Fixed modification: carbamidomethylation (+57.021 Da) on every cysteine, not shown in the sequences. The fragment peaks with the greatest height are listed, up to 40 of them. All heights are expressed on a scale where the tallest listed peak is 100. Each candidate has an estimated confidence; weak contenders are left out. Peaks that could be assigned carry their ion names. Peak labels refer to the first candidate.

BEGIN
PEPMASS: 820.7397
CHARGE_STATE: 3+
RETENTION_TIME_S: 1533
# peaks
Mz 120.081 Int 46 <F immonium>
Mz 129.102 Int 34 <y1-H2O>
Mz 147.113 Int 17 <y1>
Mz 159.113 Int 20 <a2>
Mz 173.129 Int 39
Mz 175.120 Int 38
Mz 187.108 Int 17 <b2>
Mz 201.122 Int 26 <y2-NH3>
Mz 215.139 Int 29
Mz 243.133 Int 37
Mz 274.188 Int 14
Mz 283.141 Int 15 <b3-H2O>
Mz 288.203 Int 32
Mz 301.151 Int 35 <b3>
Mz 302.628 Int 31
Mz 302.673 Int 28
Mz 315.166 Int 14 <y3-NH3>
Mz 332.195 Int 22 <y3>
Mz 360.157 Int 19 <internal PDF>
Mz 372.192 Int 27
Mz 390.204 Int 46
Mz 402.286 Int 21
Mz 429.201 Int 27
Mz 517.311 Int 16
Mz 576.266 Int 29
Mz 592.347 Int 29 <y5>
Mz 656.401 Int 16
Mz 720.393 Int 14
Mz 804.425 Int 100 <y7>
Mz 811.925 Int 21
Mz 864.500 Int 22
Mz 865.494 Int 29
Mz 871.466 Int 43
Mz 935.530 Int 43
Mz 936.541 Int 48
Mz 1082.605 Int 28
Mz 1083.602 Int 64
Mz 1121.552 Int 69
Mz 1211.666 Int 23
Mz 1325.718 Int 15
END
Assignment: VSNMTIWGNHSTTQVPDFLNAK, fairly high
Mods: none
Formula: C108H166N30O34S
Mass error: +2.8 ppm
Intensity explained: 32%
Bond coverage: 6 of 21
Another precursor seems to contribute: SLNNQFASFIDKVR (2+), giving y1 175.120, y2 274.188, y3 402.286, y4 517.311, y7 864.500, y8 935.530, y9 1082.605

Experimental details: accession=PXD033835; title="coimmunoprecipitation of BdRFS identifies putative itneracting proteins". The analysed material came from Brachypodium distachyon. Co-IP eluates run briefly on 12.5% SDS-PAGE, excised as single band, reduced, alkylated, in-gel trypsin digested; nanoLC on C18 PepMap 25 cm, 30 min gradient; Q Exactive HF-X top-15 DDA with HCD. Conditions of this sample: material: leaf; health: healthy; extract: co-immunoprecipitation eluate, in-gel trypsin digest. Peptides were generated by digestion with trypsin. The experiment used HCD for fragmentation.